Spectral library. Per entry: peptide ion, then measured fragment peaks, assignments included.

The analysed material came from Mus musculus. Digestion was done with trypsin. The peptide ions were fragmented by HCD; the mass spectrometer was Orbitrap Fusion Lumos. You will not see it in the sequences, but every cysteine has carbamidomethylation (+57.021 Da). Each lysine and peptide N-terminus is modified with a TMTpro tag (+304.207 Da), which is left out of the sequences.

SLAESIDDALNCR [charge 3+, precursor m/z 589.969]
(102.055,16) (immonium E)
(110.071,7)
(120.081,19)
(156.077,9)
(158.964,12)
(159.076,7)
(159.091,10)
(173.128,25) (int. SI-28)
(175.119,7) (y1)
(176.122,8)
(178.053,11)
(178.255,30)
(178.265,44)
(181.061,12)
(182.399,6)
(184.073,9)
(201.123,13) (int. SI)
(208.677,7)
(210.025,10)
(229.118,9) (int. ID)
(230.170,13)
(239.161,9)
(241.081,10)
(259.093,7)
(270.109,6)
(288.687,6)
(294.146,7)
(305.215,21) (whole tag)
(310.099,7)
(318.123,8) (y2-17)
(332.829,8)
(335.151,14) (y2)
(370.801,7)
(387.719,9)
(388.288,17)
(392.247,26) (b1)
(404.284,10)
(432.166,13) (y3-17)
(449.193,24) (y3)
(451.322,29)
(461.305,18)
(477.338,8) (a2)
(505.330,43) (b2)
(506.290,6)
(525.673,6)
(545.251,8) (y4-17)
(548.373,12) (a3)
(562.278,33) (y4)
(562.353,43)
(564.404,10)
(576.369,55) (b3)
(583.674,6)
(633.314,55) (y5)
(660.406,9)
(705.410,66) (b4)
(748.343,44) (y6)
(774.433,61) (b5-18)
(792.443,51) (b5)
(863.366,100) (y7)
(909.518,9)
(951.480,8)
(976.458,13) (y8)
(982.476,9)
(1607.616,8)
Confidence: firm, 99%

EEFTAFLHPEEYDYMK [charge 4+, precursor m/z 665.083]
(104.053,13) (immonium M)
(110.071,14) (immonium H)
(120.081,10) (immonium F)
(136.076,62) (immonium Y)
(155.082,4)
(178.264,11)
(183.113,9)
(183.149,26)
(187.108,12)
(211.144,6)
(227.103,4) (int. PE)
(230.170,9)
(298.103,5)
(298.139,13)
(305.214,7) (whole tag)
(310.172,8)
(310.674,11)
(340.187,12)
(356.145,7) (int. PEE)
(358.699,10)
(359.200,18)
(369.177,6)
(376.251,6)
(388.288,5)
(401.243,4)
(401.745,8)
(434.257,5) (b1)
(450.318,8)
(451.320,90) (y1)
(491.278,23)
(509.307,5)
(563.299,10) (b2)
(581.361,5)
(582.361,35) (y2)
(591.341,5)
(592.346,5)
(619.337,96)
(620.340,100)
(634.236,19) (int. PEEYD)
(640.336,7) (b8^2+)
(710.369,8) (b3)
(717.390,5)
(745.424,5) (y3)
(753.386,5) (b10^2+)
(770.891,7)
(771.297,5)
(801.481,5)
(803.485,5)
(803.911,6)
(811.414,4) (b4)
(817.905,14) (b11^2+)
(829.473,5)
(830.479,15)
(882.454,11) (b5)
(899.434,5) (b12^2+)
(956.950,44) (b13^2+)
(959.519,9)
(960.521,13)
(1024.480,4)
(1029.521,16) (b6)
(1031.557,4)
(1142.604,23) (b7)
(1146.583,5)
(1279.664,11) (b8)
Confidence: firm, 99%

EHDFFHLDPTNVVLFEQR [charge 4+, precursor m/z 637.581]
(110.071,13) (immonium H)
(120.081,8) (immonium F)
(136.076,7)
(158.092,5) (y1-17)
(175.119,11) (y1)
(178.262,38)
(185.165,7)
(233.165,5)
(286.152,7) (y2-17)
(295.140,5) (int. PTN-18)
(303.178,27) (y2)
(313.151,11) (int. PTN)
(343.675,11) (b3^2+)
(366.178,8) (int. HLD)
(412.219,5) (int. PTNV)
(417.210,7) (b4^2+)
(428.181,4) (int. DPTN)
(432.220,15) (y3)
(434.258,8) (b1)
(449.222,18) (b8^3+)
(451.320,32)
(459.251,5)
(490.744,4) (b5^2+)
(509.251,18)
(515.792,6)
(545.276,15)
(550.390,15)
(559.274,38) (b6^2+)
(579.289,56) (y4)
(598.355,4)
(601.821,4)
(615.817,17) (b7^2+)
(620.358,13)
(664.325,5) (b8-18^2+)
(673.329,100) (b8^2+)
(675.349,4) (y5-17)
(679.428,14)
(686.342,12) (b3)
(692.374,95) (y5)
(733.443,6)
(750.468,18)
(763.374,23) (b10-18^2+)
(772.378,7) (b10^2+)
(791.442,48) (y6)
(806.892,8)
(815.402,8) (b4-18)
(815.905,10)
(820.396,13) (b11-18^2+)
(829.401,45) (b11^2+)
(833.414,9) (b4)
(848.468,5)
(864.939,5)
(865.440,6)
(878.935,22) (b12^2+)
(890.509,7) (y7)
(917.491,21)
(935.505,19)
(952.485,4) (a5)
(980.483,20) (b5)
(1004.555,6) (y8)
(1048.589,15)
(1117.539,7) (b6)
(1230.627,4) (b7)
(1345.651,12) (b8)
Confidence: firm, 99%

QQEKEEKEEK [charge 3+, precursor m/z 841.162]
(103.186,3)
(109.479,3)
(113.498,4)
(114.505,3)
(139.336,4)
(159.019,4)
(161.330,4)
(169.403,4)
(171.998,4)
(178.053,4)
(178.257,54)
(178.266,28)
(199.394,4)
(210.025,24)
(225.778,4)
(230.171,41)
(232.177,12)
(305.215,26) (whole tag)
(323.224,7)
(346.242,5)
(348.258,6)
(376.252,16)
(388.289,9)
(405.280,6) (a1)
(414.798,5)
(425.236,6)
(433.273,12) (b1)
(451.322,24) (y1)
(506.015,5)
(561.334,8) (b2)
(571.360,7) (y4^2+)
(580.364,11) (y2)
(581.246,6)
(690.375,13) (b3)
(709.409,10) (y3)
(757.438,5)
(835.157,8) (parent-18^3+)
(864.517,10)
(916.549,9) (y7^2+)
(971.558,8) (b8^2+)
(1022.077,6)
(1036.085,17) (b9^2+)
(1045.088,10) (y9^2+)
(1109.136,7)
(1146.652,18)
(1172.162,7)
(1173.662,9)
(1174.666,17)
(1181.170,45)
(1182.673,100)
(1305.697,12)
(1380.753,7) (b6)
Confidence: firm, 99%

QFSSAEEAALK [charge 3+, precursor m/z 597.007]
(102.055,17) (immonium E)
(110.071,8)
(120.081,11) (immonium F)
(147.112,7)
(149.045,7)
(159.092,18)
(167.055,9)
(175.119,6)
(178.255,10)
(178.265,21)
(201.087,17)
(204.134,12)
(210.025,7)
(213.087,8)
(230.170,15)
(241.082,6)
(259.093,16)
(305.215,12) (whole tag)
(312.119,5) (int. AEE-18)
(323.225,12)
(325.185,7)
(330.130,6) (int. AEE)
(348.256,10)
(359.696,17)
(365.226,14)
(368.700,15)
(376.251,8)
(381.214,5)
(390.215,9)
(404.220,22)
(413.225,7)
(426.214,11)
(433.274,19) (b1)
(451.320,100) (y1)
(469.282,17)
(476.004,27)
(477.749,12)
(494.017,5)
(508.343,6)
(546.356,8)
(562.353,9)
(564.404,50) (y2)
(579.379,6)
(580.342,16) (b2)
(635.444,24) (y3)
(649.364,6) (b3-18)
(667.373,19) (b3)
(690.411,21)
(691.397,16)
(706.479,8) (y4)
(736.396,23) (b4-18)
(754.406,33) (b4)
(775.501,7)
(803.497,25)
(804.486,9)
(816.368,9)
(816.874,12)
(825.444,32) (b5)
(879.415,6)
(954.487,22) (b6)
(994.445,11)
(1036.575,9)
(1083.532,6) (b7)
(1475.604,10)
Confidence: firm, 99%